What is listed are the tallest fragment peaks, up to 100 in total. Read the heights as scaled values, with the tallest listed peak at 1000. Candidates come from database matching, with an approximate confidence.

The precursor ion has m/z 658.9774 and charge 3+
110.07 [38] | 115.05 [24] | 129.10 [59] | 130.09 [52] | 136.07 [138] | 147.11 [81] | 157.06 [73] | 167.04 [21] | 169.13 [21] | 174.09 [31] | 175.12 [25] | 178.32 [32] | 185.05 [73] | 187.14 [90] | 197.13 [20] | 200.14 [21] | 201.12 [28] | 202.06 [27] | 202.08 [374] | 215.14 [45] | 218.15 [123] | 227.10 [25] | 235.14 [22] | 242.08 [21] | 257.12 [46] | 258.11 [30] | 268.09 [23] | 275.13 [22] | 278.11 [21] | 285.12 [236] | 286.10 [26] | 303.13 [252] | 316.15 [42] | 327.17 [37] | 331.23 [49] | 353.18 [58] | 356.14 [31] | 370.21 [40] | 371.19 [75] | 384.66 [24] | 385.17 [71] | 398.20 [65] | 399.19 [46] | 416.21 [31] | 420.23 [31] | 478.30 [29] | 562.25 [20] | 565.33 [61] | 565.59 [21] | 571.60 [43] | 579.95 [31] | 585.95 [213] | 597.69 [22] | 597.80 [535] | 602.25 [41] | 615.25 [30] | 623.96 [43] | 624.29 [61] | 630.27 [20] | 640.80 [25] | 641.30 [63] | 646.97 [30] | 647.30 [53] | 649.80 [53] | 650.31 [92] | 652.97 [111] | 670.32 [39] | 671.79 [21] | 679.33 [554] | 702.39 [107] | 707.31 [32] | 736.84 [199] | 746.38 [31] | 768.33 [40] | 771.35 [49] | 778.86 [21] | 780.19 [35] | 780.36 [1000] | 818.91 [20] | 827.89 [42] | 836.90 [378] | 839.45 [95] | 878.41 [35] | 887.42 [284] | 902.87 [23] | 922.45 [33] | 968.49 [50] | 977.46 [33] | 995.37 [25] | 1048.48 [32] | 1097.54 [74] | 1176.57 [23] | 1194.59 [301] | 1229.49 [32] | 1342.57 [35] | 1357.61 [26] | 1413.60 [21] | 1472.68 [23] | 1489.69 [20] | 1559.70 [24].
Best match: SNTLSDYPEEHHSFIAK (confidence 99%)
Molecular formula: C87H127N23O30 | Matched intensity: 75% | Neutral mass: 1973.910 Da
Assignments: 110.07 [imm(H)]; 129.10 [y1-H2O]; 130.09 [y1-NH3]; 136.07 [imm(Y)]; 147.11 [y1]; 174.09 [a2]; 185.05 [b2-NH3]; 187.14 [int(TL-CO)]; 197.13 [int(TL-H2O)]; 200.14 [y2-H2O]; 201.12 [y2-NH3]; 202.08 [b2]; 215.14 [int(TL)]; 218.15 [y2]; 227.10 [int(PE)]; 275.13 [a3]; 285.12 [b3-H2O]; 286.10 [b3-NH3]; 303.13 [b3]; 316.15 [int(LSD)]; 331.23 [y3]; 356.14 [int(PEE)]; 398.20 [b4-H2O]; 399.19 [b4-NH3]; 416.21 [b4]; 420.23 [y7(2+)]; 478.30 [y4]; 565.33 [y5]; 597.80 [y10(2+)]; 630.27 [int(PEEHH)]; 652.97 [parent-H2O(3+)]; 670.32 [y11-H2O(2+)]; 679.33 [y11(2+)]; 702.39 [y6]; 736.84 [y12(2+)]; 771.35 [y13-H2O(2+)]; 780.36 [y13(2+)]; 827.89 [y14-H2O(2+)]; 836.90 [y14(2+)]; 839.45 [y7]; 878.41 [y15-H2O(2+)]; 887.42 [y15(2+)]; 968.49 [y8]; 1097.54 [y9]; 1176.57 [y10-H2O]; 1194.59 [y10]; 1472.68 [y12]; 1559.70 [y13]

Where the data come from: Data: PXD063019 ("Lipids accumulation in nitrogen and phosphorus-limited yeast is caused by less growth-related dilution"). The study covers Yarrowia lipolytica and Rhodotorula toruloides. Recorded for this sample: strain: IFO0880; material: cells; method: label-free data-dependent acquisition, Orbitrap Fusion Lumos. Digestion protease: trypsin. Fragmentation mode: HCD.